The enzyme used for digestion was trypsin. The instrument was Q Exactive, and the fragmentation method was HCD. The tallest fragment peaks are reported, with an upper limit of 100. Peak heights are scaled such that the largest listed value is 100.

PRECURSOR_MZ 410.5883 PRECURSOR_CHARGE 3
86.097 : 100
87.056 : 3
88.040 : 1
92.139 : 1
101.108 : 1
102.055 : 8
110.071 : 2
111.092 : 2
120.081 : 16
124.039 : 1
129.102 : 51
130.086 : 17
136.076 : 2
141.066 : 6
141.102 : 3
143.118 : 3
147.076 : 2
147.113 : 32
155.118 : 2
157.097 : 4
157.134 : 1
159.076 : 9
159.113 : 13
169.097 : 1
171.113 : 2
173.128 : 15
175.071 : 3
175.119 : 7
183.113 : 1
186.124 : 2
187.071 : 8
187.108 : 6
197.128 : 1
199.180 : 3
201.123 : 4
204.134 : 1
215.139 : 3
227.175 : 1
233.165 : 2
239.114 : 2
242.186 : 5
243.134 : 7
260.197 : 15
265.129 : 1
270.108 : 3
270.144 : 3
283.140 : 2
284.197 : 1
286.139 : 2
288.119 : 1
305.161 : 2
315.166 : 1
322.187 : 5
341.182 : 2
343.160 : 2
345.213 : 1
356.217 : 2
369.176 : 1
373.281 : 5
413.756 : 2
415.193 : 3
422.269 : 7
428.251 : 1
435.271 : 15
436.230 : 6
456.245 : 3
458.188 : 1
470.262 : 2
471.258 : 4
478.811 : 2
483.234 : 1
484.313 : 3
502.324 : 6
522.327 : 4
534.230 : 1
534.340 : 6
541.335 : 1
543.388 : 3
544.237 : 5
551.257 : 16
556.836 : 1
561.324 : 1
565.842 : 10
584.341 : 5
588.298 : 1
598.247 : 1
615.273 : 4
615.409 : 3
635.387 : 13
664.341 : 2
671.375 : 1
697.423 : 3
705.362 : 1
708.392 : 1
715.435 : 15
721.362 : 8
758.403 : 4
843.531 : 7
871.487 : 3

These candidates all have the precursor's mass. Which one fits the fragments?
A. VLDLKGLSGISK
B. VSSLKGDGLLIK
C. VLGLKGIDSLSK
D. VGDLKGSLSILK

VSSLKGDGLLIK, candidate B. Ion matches (b and y): 3 for A, 11 for B, 2 for C and 5 for D.

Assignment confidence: 99%
Peaks accounted for:
immonium L/I: 86.097
immonium D: 88.040
immonium K: 101.108
y1-H2O: 129.102
y1-NH3: 130.086
GL-CO internal: 143.118
SS-CO internal: 147.076
y1: 147.113
a2: 159.113
b2-H2O: 169.097
GL internal: 171.113
SL-CO internal: 173.128
SS internal: 175.071
SL-H2O internal: 183.113
KG internal: 186.124
b2: 187.108
LL-CO internal: 199.180
SL internal: 201.123
LL internal: 227.175
y2-H2O: 242.186
y2: 260.197
GLL internal: 284.197
DGL internal: 286.139
GDGL internal: 343.160
y3: 373.281
y8-NH3^2+: 413.756
y8^2+: 422.269
y9^2+: 478.811
y10^2+: 522.327
y5: 543.388
y11-H2O^2+: 556.836
y11^2+: 565.842
y7-H2O: 697.423
y7: 715.435
y8: 843.531